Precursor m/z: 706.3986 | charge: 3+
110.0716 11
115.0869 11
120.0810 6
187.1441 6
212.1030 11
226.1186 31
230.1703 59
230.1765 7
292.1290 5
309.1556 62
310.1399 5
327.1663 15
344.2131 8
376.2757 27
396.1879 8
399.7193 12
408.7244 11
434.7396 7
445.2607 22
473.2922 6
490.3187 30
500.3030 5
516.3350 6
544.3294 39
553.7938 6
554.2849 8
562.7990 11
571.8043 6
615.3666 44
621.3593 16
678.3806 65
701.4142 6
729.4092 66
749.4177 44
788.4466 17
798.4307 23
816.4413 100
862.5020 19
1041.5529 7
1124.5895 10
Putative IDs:
1. [TMT6plex]-NTVANSPQTLLAGMNK[TMT6plex] (0.99)
PTMs: a TMT 6/10/11-plex tag on the N-terminus and a TMT 6/10/11-plex tag on K16
Molecular formula: C85[13C]8H159N23[15N]2O28S
Monoisotopic mass: 2116.1716 Da
Precursor error: +1.1 ppm
Matched intensity: 84%
Cleavages seen: 13 of 15
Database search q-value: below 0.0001
Protein match: ATP-binding cassette sub-family E member 1 (ABCE1, P61221)
Precursor neutral mass: 2116.174 Da
Explained peaks:
226.1186 → internal PQ
230.1703 → tag ion
309.1556 → internal PQT-H2O
327.1663 → internal PQT
344.2131 → b(1)
376.2757 → y(1)
445.2607 → b(2)
473.2922 → y(2)-NH3
490.3187 → y(2)
516.3350 → a(3)
544.3294 → b(3)
615.3666 → b(4)
621.3593 → y(3)
678.3806 → y(4)
701.4142 → a(5)
729.4092 → b(5)
749.4177 → y(5)
788.4466 → a(6)
798.4307 → b(6)-H2O
816.4413 → b(6)
862.5020 → y(6)
1041.5529 → b(8)
1124.5895 → b(9)-H2O

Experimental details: The sample material stems from Homo sapiens. Recorded for this sample: run type: fraction series; material: cells; fraction: 7. Proteins were proteolysed with trypsin. Run on Q Exactive HF, fragmented with HCD.